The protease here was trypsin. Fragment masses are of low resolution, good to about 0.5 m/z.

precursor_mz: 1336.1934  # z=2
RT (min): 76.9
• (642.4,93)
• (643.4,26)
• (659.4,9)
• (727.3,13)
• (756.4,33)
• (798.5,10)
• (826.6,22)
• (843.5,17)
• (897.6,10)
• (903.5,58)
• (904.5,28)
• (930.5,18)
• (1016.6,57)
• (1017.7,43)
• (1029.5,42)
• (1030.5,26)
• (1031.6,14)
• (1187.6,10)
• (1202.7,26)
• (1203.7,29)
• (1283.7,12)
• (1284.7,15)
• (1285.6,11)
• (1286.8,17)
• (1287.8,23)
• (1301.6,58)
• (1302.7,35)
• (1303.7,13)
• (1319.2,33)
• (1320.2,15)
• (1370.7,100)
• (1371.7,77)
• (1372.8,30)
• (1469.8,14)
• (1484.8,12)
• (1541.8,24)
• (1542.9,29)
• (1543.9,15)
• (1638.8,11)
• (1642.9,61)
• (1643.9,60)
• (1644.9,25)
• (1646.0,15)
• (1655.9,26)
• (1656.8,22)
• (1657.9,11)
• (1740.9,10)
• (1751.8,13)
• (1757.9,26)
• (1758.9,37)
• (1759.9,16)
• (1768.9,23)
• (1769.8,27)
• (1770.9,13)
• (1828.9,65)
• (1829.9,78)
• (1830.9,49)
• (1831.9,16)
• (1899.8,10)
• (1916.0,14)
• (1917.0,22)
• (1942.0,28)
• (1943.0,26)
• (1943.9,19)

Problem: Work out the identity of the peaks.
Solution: 642.4 y6, 756.4 y7 +N, 903.5 y8 +F, 1016.6 y9 +I, 1202.7 y10 +W, 1370.7 y12 +PA, 1484.8 y13 +N, 1541.8 y14 +G, 1642.9 y15 +T, 1757.9 y16 +D, 1828.9 y17 +A, 1942.0 y18 +I, 1286.8 y24²⁺, 659.4 b6, 843.5 b8 +AI, 1029.5 b10 +AD, 1187.6 b12 +TG, 1301.6 b13 +N, 1469.8 b15 +PA, 1655.9 b16 +W, 1768.9 b17 +I, 1916.0 b18 +F, 826.6 b8-NH3, 897.6 b9-NH3, 1638.8 b16-NH3, 1751.8 b17-NH3, 1740.9 a17 or y16-NH3, 643.4 y6+i, 904.5 y8+i, 1017.7 y9+i, 1030.5 b10+i, 1302.7 b13+i, 1371.7 y12+i, 1643.9 y15+i, 1656.8 b16+i, 1769.8 b17+i, 1829.9 y17+i, 1943.0 y18+i

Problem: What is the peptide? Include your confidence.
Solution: VPYNNAAIADTGNPAWIFNPGVLEK
Probability correct: 0.90